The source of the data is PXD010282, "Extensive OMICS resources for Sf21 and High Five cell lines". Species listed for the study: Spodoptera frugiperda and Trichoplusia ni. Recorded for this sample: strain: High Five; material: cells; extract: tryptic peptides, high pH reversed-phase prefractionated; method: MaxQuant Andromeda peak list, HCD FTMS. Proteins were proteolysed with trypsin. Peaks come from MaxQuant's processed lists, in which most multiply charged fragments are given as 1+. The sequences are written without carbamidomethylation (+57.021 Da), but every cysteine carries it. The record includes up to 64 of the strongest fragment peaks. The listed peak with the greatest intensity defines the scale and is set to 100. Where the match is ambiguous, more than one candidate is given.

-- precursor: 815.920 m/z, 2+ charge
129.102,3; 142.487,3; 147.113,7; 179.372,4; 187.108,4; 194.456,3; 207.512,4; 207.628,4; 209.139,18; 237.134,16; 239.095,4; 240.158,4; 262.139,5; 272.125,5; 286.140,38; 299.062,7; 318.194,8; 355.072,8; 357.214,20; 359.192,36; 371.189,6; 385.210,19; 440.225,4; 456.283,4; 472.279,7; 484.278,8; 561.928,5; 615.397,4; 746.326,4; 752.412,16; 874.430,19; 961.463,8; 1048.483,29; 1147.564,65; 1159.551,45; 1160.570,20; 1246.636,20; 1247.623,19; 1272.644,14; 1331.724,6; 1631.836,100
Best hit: LGDVVVSSPAPDLPDK and a sodium ion in place of a proton (+21.982 Da), position not fixed by the fragments
Reliability: 90%
Fragment matches: y1 (147.11), y2 (262.14), y3 (359.19), y4 (472.28), y8 (874.43), y9 (961.46), y10 (1048.48), y11 (1147.56), y12 (1246.64), b3 (286.14), b4 (385.21), b5 (484.28), b12 (1159.55), b13 (1272.64), y1-18 (129.10), a4 (357.21), a5 (456.28), int(VS) (187.11), int(GDV) (272.13)